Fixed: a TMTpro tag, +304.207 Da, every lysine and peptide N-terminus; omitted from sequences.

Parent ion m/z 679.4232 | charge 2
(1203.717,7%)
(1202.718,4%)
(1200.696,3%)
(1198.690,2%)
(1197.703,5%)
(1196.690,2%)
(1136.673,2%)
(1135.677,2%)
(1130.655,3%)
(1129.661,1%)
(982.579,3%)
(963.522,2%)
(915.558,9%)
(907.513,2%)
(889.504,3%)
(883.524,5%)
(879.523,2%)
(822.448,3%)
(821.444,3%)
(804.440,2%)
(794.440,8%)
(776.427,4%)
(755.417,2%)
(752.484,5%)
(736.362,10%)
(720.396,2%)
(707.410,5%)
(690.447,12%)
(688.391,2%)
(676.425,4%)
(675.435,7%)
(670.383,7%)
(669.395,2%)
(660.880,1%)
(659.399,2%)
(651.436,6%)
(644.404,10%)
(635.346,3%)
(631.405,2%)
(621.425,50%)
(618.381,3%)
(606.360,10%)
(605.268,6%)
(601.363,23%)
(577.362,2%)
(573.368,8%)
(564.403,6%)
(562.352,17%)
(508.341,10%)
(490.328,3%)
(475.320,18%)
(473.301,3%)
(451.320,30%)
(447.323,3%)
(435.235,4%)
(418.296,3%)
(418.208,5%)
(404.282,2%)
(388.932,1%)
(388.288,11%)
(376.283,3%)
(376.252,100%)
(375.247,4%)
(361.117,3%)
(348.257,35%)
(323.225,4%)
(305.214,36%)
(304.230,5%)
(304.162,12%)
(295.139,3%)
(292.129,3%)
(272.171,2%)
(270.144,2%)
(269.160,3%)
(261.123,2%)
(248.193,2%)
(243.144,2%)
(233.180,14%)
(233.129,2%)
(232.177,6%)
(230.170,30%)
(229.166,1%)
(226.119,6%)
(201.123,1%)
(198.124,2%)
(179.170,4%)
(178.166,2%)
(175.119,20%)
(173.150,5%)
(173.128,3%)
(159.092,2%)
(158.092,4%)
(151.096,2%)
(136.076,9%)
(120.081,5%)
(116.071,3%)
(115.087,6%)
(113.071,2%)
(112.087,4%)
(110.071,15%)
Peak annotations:
451.320: y1 +K
564.403: y2 +I
651.436: y3 +S
752.484: y4 +T
883.524: y5 +M
376.252: b1 +A
475.320: b2 +V
606.360: b3 +M
707.410: b4 +T
794.440: b5 +S
776.427: b5-H2O
348.257: a1
447.323: a2
305.214: tag ion
First choice: AVMTSIK (prob. 0.99)
Modifications: only the fixed ones
Molecular formula: C48[13C]14H110N10[15N]4O16S
Theoretical neutral mass: 1356.8296 Da
Share of listed intensity explained: 36%
Protein match: Isoleucine--tRNA ligase, cytoplasmic (IARS1, P41252)
Observed mass: 1356.832 Da

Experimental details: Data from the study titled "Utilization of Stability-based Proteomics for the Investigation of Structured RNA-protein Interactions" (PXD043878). Organism: Homo sapiens. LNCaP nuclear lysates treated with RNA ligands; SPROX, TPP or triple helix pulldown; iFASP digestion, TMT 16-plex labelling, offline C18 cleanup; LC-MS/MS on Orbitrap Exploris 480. Conditions of this sample: strain: LNCaP; material: nuclear lysate. enzyme=trypsin. MS instrument: Orbitrap Exploris 480 | fragmentation: HCD.